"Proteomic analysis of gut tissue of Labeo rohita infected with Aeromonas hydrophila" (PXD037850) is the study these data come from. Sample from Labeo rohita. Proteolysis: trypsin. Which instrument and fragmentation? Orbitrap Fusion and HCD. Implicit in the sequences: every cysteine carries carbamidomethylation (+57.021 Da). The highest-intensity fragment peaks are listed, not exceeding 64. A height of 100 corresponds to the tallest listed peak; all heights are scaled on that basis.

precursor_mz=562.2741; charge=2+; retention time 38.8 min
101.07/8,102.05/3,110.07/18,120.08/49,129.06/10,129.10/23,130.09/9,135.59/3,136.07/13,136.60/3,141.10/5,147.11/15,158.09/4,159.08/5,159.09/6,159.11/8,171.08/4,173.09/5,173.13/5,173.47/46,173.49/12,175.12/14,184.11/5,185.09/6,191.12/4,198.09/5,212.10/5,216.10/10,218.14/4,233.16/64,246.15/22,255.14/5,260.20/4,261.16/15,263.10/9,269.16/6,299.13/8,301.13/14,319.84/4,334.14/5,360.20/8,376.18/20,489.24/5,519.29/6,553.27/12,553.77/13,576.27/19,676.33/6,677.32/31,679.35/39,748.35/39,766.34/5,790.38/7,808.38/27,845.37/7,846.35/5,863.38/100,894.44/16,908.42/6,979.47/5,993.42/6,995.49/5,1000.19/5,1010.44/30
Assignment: IFDATTN[Deamidated]NAR [moderate, 80%]; alternatively IFDATTNN[Deamidated]AR [very low, 15%]
Positional isomers that this scan does not fully resolve.
Protein's organism: Labeo rohita; Observed mass: 1122.534 Da
Matched peaks under the best match:
101.07/8 [unknown],102.05/3 [unknown],110.07/18 [unknown],120.08/49 [F immonium],129.06/10 [unknown],129.10/23 [unknown],130.09/9 [unknown],135.59/3 [unknown],136.07/13 [unknown],136.60/3 [unknown],141.10/5 [unknown],147.11/15 [unknown],158.09/4 [y(1)-NH3],159.08/5 [unknown],159.09/6 [unknown],159.11/8 [unknown],171.08/4 [unknown],173.09/5 [AT internal],173.13/5 [unknown],173.47/46 [unknown],173.49/12 [unknown],175.12/14 [y(1)],184.11/5 [unknown],185.09/6 [unknown],191.12/4 [unknown],198.09/5 [unknown],212.10/5 [unknown],216.10/10 [unknown],218.14/4 [unknown],233.16/64 [a(2)],246.15/22 [y(2)],255.14/5 [unknown],260.20/4 [unknown],261.16/15 [b(2)],263.10/9 [FD internal],269.16/6 [unknown],299.13/8 [unknown],301.13/14 [unknown],319.84/4 [unknown],334.14/5 [FDA internal],360.20/8 [y(3)],376.18/20 [b(3)],489.24/5 [unknown],519.29/6 [unknown],553.27/12 [prec-H2O 2+],553.77/13 [prec-H2O 2+ isotope],576.27/19 [y(5)],676.33/6 [unknown],677.32/31 [y(6)],679.35/39 [unknown],748.35/39 [y(7)],766.34/5 [unknown],790.38/7 [unknown],808.38/27 [unknown],845.37/7 [y(8)-H2O],846.35/5 [y(8)-NH3],863.38/100 [y(8)],894.44/16 [unknown],908.42/6 [unknown],979.47/5 [unknown],993.42/6 [y(9)-NH3],995.49/5 [unknown],1000.19/5 [unknown],1010.44/30 [y(9)]